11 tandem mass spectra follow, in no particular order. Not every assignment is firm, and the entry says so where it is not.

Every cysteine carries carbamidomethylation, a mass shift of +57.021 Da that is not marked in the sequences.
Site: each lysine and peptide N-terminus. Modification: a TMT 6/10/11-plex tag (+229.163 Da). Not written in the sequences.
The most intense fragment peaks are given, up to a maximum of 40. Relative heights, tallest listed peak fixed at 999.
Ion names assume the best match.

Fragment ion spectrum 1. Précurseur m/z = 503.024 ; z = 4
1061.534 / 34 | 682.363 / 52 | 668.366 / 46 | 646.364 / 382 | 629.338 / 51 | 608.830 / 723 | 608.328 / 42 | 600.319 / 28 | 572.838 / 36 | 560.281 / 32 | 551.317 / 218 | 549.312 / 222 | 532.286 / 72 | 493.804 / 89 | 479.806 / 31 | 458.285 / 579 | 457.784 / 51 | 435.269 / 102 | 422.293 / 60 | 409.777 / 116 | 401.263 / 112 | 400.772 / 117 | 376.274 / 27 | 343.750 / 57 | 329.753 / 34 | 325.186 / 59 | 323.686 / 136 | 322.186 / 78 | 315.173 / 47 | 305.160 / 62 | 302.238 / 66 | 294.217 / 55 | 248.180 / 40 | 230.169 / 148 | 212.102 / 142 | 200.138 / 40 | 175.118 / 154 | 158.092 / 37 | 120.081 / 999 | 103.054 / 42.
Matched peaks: 120.081: immonium F; 158.092: y1-NH3; 175.118: y1; 212.102: internal-PN; 230.169: tag ion; 294.217: b1^2; 305.160: y2-NH3; 315.173: y5-NH3^2; 322.186: y2; 323.686: y5^2; 325.186: internal-PNL; 343.750: b2^2; 400.772: b3^2; 435.269: y3; 458.285: b4^2; 493.804: b5^2; 532.286: y4-NH3; 549.312: y4; 551.317: b6^2; 600.319: b7-NH3^2; 608.830: b7^2; 629.338: y5-NH3; 646.364: y5; 682.363: b8^2
Rank 1: KVNN[+0.9840]ADDFPNLFR
ID confidence: moderate
Next best: KVN[+0.9840]NADDFPNLFR - very weak
These differ only in where the modification sits.
Protein: Acetyl-CoA carboxylase 1 (Acaca, Q5SWU9); Position in protein: 322-334; Taxon: Mus musculus

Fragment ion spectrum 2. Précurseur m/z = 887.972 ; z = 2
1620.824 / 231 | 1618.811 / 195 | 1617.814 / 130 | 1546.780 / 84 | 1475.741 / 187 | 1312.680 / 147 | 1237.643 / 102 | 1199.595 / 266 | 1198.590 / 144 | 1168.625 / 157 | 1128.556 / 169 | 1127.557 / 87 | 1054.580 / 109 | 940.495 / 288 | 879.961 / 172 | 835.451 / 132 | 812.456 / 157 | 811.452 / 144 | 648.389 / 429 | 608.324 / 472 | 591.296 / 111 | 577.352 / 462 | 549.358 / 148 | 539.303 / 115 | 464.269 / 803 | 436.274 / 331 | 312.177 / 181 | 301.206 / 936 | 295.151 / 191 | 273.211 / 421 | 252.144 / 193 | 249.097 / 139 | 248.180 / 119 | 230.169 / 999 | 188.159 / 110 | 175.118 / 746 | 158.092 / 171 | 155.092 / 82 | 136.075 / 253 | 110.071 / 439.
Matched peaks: 110.071: immonium H; 136.075: immonium Y; 158.092: y1-NH3; 175.118: y1; 230.169: tag ion; 273.211: a1; 295.151: y2-NH3; 301.206: b1; 312.177: y2; 436.274: a2; 464.269: b2; 539.303: y4; 549.358: a3; 577.352: b3; 591.296: y5-NH3; 608.324: y5; 648.389: b4; 811.452: b5; 835.451: y7; 940.495: b6; 1127.557: y9; 1198.590: y10
Rank 1: AYIAYELNS[-18.0106]VQHR
ID confidence: strong
Cleavages seen: 10 of 12; Protein: Acetyl-CoA carboxylase 1 (Acaca, Q5SWU9); Position in protein: 1156-1168; Taxon: Mus musculus; Order not shown by the fragments: L7-N8, V10-Q11

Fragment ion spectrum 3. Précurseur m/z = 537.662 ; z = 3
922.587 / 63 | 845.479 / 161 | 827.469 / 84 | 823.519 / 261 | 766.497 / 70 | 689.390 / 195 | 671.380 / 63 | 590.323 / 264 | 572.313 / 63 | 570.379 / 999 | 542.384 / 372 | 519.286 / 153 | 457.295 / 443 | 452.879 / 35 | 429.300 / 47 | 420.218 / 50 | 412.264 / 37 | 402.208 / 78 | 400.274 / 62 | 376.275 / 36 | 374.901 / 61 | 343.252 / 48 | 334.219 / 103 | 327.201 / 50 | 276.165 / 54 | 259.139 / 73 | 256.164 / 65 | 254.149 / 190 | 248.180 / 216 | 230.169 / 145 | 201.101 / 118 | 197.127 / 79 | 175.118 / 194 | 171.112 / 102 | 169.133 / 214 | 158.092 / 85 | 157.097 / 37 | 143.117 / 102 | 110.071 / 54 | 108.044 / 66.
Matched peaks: 143.117: internal-GI-CO; 157.097: internal-VG; 158.092: y1-NH3; 169.133: internal-PV-CO; 171.112: internal-GI; 175.118: y1; 197.127: internal-PV; 230.169: tag ion; 254.149: internal-PVG; 256.164: internal-VGV; 259.139: y2-NH3; 276.165: y2; 343.252: b1; 400.274: b2; 429.300: a3; 457.295: b3; 542.384: a4; 570.379: b4; 766.497: b6; 823.519: b7; 922.587: b8
Rank 1: LGGIPVGVIAVETR at M+1
ID confidence: very weak

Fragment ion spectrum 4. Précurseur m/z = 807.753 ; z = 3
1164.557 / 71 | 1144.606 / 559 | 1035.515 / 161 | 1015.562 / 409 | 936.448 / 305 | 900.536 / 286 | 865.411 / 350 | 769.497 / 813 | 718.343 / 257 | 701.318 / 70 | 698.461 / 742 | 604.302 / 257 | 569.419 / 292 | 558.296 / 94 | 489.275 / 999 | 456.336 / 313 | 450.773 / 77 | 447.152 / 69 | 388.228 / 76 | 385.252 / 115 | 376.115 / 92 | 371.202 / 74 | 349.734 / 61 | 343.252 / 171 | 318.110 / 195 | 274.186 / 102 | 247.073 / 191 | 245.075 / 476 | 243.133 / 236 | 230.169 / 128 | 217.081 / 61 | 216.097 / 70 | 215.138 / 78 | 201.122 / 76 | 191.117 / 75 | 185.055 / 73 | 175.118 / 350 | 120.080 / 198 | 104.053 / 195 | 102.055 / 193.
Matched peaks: 102.055: immonium E; 104.053: immonium M; 120.080: immonium F; 175.118: y1; 215.138: internal-LE-CO; 216.097: internal-TN; 217.081: internal-N[+0.9840]T; 230.169: tag ion; 243.133: internal-LE; 245.075: internal-DE; 247.073: internal-MD; 274.186: y2; 318.110: internal-AMD; 343.252: b1; 371.202: y3-NH3; 376.115: internal-MDE; 388.228: y3; 447.152: internal-EAMD; 456.336: b2; 489.275: y4; 569.419: b3; 604.302: y5; 698.461: b4; 701.318: y6-NH3; 718.343: y6; 769.497: b5; 865.411: y7; 900.536: b6; 936.448: y8; 1015.562: b7; 1035.515: y9; 1144.606: b8; 1164.557: y10
Rank 1: LLLEAMDELEVAFNN[+0.9840]TNVR
ID confidence: very strong
Cleavages seen: 18 of 18; Protein: Acetyl-CoA carboxylase 1 (Acaca, Q5SWU9); Position in protein: 1448-1466; Taxon: Mus musculus; Order not shown by the fragments: none

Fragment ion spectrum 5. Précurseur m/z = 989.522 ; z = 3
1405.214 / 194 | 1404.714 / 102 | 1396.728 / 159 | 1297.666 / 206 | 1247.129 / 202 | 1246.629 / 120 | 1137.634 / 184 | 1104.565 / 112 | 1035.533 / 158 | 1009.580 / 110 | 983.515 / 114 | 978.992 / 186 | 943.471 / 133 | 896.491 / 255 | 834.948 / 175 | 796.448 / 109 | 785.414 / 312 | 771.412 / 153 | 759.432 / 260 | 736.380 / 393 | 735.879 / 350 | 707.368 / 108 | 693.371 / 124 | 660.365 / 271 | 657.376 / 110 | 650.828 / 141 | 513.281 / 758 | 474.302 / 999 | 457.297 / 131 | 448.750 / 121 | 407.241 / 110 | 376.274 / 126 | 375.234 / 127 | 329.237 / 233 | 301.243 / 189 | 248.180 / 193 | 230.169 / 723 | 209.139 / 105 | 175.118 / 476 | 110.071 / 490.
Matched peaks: 110.071: immonium H; 175.118: y1; 230.169: tag ion; 301.243: a1; 329.237: b1; 375.234: y3; 407.241: b5^2; 448.750: y8^2; 457.297: b2; 474.302: y4; 513.281: b7^2; 657.376: b4; 660.365: y6; 759.432: y7; 796.448: b5-NH3; 896.491: y8; 983.515: precursor-H2O^3; 1009.580: y9; 1104.565: b18^2; 1137.634: y11; 1246.629: y23-H2O^2; 1247.129: b21^2; 1297.666: y12; 1396.728: y13
Rank 1: VQAERPDT[+27.9949]M[+15.9949]LGVVCGALHVADVSLR
ID confidence: strong
Cleavages seen: 15 of 24; Protein: Acetyl-CoA carboxylase 1 (Acaca, Q5SWU9); Position in protein: 620-644; Taxon: Mus musculus; Order not shown by the fragments: A3-E4, P6-D7, T8-V12, G15-A16, A20-D21, S23-L24

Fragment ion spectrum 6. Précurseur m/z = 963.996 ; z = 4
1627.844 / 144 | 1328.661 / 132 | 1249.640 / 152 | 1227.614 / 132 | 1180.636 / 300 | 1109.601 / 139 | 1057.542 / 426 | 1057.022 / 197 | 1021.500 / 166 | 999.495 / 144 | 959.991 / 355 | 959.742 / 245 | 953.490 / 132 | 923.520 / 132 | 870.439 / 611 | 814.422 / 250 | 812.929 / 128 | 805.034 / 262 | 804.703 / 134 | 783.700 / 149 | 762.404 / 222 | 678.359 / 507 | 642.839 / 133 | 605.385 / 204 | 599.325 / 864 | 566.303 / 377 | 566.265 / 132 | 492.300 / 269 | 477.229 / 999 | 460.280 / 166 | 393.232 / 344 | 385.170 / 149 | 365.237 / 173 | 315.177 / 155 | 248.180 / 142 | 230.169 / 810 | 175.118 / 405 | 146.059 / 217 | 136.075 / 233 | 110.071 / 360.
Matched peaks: 136.075: immonium Y; 175.118: y1; 230.169: tag ion; 315.177: internal-TGR; 365.237: a1; 385.170: internal-PATD; 393.232: b1; 460.280: b6^2; 492.300: b2; 566.265: y4; 599.325: b8^2; 605.385: b3; 642.839: b9^2; 678.359: b10^2; 762.404: b12^2; 812.929: b13^2; 814.422: y11^2; 870.439: b14^2; 923.520: y5; 959.742: precursor-NH3^4; 959.991: precursor-NH3^4 isotope; 1021.500: b18^2; 1057.022: b19^2; 1057.542: y17^2; 1109.601: y6; 1180.636: y7; 1249.640: y21^2; 1328.661: y23^2; 1627.844: y11
Rank 1: YVLTGRYDSAPATDGSGTALGW[+3.9949]TVAWKNNYR
ID confidence: strong
Cleavages seen: 18 of 30; Protein: Streptavidin (P22629); Position in protein: 78-108; Taxon: Streptomyces avidinii; Order not shown by the fragments: T4-R6, Y7-D8, P11-A12, G15-T18, G21-V24, N28-Y30

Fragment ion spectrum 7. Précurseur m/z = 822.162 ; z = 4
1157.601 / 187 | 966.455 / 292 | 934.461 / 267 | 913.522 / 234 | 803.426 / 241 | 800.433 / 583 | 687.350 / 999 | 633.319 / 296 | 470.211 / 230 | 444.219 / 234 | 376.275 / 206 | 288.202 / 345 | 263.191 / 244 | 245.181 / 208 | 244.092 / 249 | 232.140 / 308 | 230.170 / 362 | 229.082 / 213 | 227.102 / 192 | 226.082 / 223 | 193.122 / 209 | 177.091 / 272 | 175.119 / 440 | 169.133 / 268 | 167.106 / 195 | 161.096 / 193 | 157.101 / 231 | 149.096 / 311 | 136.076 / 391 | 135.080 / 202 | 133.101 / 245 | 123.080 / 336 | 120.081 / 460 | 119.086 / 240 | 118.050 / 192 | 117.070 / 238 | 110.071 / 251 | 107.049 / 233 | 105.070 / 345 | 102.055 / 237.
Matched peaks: 102.055: immonium E; 175.119: y1; 230.170: tag ion; 288.202: y2; 633.319: y5; 687.350: b4; 800.433: b5; 803.426: y7; 913.522: b6
Rank 1: LDNDILNEPVPPEM[+15.9949]SEQALEAVSEELR at M+3
ID confidence: moderate
Next best: LDNDILN[+0.9840]EPVPPEM[+15.9949]SEQALEAVSEELR at M+2 - very weak
The extra dalton could be deamidation or an isotope peak.
Protein: Kinesin-like protein KIF15 (Kif15, Q6P9L6); Position in protein: 694-720; Taxon: Mus musculus

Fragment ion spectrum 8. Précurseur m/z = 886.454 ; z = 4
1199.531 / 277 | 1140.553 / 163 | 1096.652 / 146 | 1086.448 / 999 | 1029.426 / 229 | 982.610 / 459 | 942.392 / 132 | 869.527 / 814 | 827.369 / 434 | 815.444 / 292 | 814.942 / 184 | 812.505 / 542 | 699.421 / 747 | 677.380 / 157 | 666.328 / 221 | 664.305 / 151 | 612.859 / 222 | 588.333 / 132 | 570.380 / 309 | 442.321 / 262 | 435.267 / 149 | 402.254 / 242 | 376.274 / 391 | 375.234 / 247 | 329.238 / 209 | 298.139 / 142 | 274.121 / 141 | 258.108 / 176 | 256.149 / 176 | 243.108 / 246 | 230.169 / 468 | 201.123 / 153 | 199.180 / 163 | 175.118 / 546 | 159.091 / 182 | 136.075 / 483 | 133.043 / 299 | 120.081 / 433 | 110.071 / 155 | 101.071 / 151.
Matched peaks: 101.071: immonium Q; 120.081: immonium F; 133.043: immonium C(cam); 136.075: immonium Y; 175.118: y1; 201.123: internal-SI; 230.169: tag ion; 243.108: internal-NQ; 258.108: internal-QE; 274.121: internal-LC; 329.238: b1; 375.234: y3; 442.321: b2; 570.380: b3; 664.305: y5; 699.421: b4; 812.505: b5; 827.369: y6; 869.527: b6; 942.392: y7; 982.610: b7; 1029.426: y8; 1086.448: y9; 1096.652: b8; 1199.531: y10
Rank 1: VLQELGLNQEQFVDLCILLGSDYCESIR at M+2
ID confidence: very strong
Cleavages seen: 16 of 27; Protein: Flap endonuclease 1 (Fen1, P39749); Position in protein: 210-237; Taxon: Mus musculus; Order not shown by the fragments: Q9-L18, C24-E25, S26-I27

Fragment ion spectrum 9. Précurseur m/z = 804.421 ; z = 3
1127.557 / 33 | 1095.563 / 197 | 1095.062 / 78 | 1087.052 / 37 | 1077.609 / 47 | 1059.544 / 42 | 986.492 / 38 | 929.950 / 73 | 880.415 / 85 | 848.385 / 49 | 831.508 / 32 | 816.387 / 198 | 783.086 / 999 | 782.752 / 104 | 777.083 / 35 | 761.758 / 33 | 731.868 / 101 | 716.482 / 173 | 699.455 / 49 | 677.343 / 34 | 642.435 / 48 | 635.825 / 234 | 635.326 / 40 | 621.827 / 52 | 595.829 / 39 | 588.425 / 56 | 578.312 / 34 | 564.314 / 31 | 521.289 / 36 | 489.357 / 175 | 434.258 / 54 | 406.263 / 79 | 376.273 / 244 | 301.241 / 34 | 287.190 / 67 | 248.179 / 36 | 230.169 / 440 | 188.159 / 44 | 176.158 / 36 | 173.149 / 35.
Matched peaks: 230.169: tag ion; 287.190: b1; 376.273: y1; 406.263: a2; 434.258: b2; 489.357: y2; 521.289: b3; 578.312: b4; 588.425: y3; 635.326: b5; 635.825: b8^2; 699.455: y4-NH3; 716.482: y4; 783.086: precursor-CH4SO^3; 831.508: y5; 848.385: b11^2; 1077.609: y7-CH4SO
Rank 1: GFSGGM[+31.9898]KDM[+15.9949]YDQVLK
ID confidence: strong
Cleavages seen: 11 of 14; Protein: Acetyl-CoA carboxylase 1 (Acaca, Q5SWU9); Position in protein: 2047-2061; Taxon: Mus musculus; Order not shown by the fragments: M6-D8, M9-Y10

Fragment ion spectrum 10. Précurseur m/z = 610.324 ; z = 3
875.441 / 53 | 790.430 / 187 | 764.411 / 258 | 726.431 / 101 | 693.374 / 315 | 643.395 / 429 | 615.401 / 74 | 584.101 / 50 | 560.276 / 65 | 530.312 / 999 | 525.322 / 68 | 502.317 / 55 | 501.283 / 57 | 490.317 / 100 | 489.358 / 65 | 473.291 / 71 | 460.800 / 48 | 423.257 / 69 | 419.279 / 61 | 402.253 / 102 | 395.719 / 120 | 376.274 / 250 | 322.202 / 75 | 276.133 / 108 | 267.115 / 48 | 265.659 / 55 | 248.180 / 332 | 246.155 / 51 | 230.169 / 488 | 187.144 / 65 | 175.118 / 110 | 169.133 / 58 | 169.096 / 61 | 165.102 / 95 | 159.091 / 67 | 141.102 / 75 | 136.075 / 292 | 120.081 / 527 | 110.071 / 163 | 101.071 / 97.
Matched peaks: 101.071: immonium Q; 120.081: immonium F; 136.075: immonium Y; 230.169: tag ion; 265.659: y3^2; 276.133: internal-FQ; 376.274: y1; 402.253: b2; 473.291: y2; 502.317: a3; 530.312: b3; 615.401: a4; 643.395: b4; 693.374: y4; 726.431: b5-CH4SO; 764.411: y5; 790.430: b5; 875.441: y6-NH3
Rank 1: TAQIM[+15.9949]FQAYGD[-18.0106]K
ID confidence: strong
Cleavages seen: 9 of 11; Protein: Acetyl-CoA carboxylase 1 (Acaca, Q5SWU9); Position in protein: 1552-1563; Taxon: Mus musculus; Order not shown by the fragments: T1-A2, F6-Q7

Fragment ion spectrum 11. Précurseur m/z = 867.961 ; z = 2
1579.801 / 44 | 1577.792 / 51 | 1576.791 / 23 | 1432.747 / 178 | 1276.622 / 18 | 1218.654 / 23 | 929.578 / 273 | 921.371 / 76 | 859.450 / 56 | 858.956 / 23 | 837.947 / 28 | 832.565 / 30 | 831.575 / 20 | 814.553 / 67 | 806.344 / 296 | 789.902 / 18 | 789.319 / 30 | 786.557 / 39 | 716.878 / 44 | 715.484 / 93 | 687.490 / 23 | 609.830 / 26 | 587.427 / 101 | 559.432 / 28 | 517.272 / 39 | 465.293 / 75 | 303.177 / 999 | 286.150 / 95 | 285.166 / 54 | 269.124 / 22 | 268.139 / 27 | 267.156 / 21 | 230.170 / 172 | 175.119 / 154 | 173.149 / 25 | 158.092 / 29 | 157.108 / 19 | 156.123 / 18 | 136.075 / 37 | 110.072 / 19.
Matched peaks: 157.108: y1-H2O; 158.092: y1-NH3; 175.119: y1; 230.170: tag ion; 285.166: y2-H2O; 286.150: y2-NH3; 303.177: y2; 517.272: y4; 559.432: a1; 587.427: b1; 609.830: b6^2; 687.490: a2; 715.484: b2; 716.878: b8^2; 786.557: a3; 789.319: y6-NH3; 806.344: y6; 814.553: b3; 858.956: precursor-H2O^2; 859.450: precursor-NH3^2; 921.371: y7; 929.578: b4; 1218.654: b6; 1432.747: b8
Rank 1: KQVN[+0.9840]CEVDQR
ID confidence: very strong
Cleavages seen: 7 of 9; Protein: Acetyl-CoA carboxylase 1 (Acaca, Q5SWU9); Position in protein: 1337-1346; Taxon: Mus musculus; Order not shown by the fragments: C5-E6, V7-D8

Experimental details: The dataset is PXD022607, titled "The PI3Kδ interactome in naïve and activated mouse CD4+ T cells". Sample organism: Mus musculus. Recorded for this sample: material: CD4+ T cell blasts; extract: streptavidin affinity purification; mixed: p110δ-AviTag vs control pull-down, unstimulated vs TCR-stimulated. For digestion, trypsin was used. The mass spectrometer used was Q Exactive Plus, with HCD as the fragmentation method.